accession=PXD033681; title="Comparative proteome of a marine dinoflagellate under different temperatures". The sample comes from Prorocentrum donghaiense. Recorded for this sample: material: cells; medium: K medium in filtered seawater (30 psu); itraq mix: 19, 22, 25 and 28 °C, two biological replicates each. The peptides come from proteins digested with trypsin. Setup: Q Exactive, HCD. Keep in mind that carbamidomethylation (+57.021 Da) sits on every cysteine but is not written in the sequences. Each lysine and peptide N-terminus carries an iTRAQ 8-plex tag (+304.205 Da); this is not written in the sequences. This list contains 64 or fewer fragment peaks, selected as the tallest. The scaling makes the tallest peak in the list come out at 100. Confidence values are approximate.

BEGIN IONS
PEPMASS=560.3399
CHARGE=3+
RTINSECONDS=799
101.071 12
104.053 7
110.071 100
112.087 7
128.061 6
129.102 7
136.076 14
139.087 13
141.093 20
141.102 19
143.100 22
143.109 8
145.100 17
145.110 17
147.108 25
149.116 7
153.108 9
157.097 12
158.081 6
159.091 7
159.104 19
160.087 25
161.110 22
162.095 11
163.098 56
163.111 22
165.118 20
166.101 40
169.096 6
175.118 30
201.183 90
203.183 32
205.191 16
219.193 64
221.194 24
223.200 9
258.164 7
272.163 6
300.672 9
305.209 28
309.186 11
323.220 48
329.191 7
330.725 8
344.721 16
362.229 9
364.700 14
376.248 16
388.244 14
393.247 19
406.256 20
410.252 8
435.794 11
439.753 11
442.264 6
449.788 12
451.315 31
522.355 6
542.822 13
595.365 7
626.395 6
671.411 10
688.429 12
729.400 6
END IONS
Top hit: RVQPIADGSK [0.90]
Mods: only the fixed ones | Molecular formula: C59[13C]14H127N21[15N]2O21 | Calculated mass: 1677.9987 Da | Intensity explained: 14% | Cleavages seen: 5 of 9 | Measured neutral mass: 1677.998 Da
Fragment matches: 101.071 immonium Q | 112.087 immonium R-NH3 | 305.209 whole tag | 344.721 b3++ | 393.247 b4++ | 449.788 b5++ | 451.315 y1 | 542.822 b7++ | 595.365 y3 | 671.411 b3-NH3 | 688.429 b3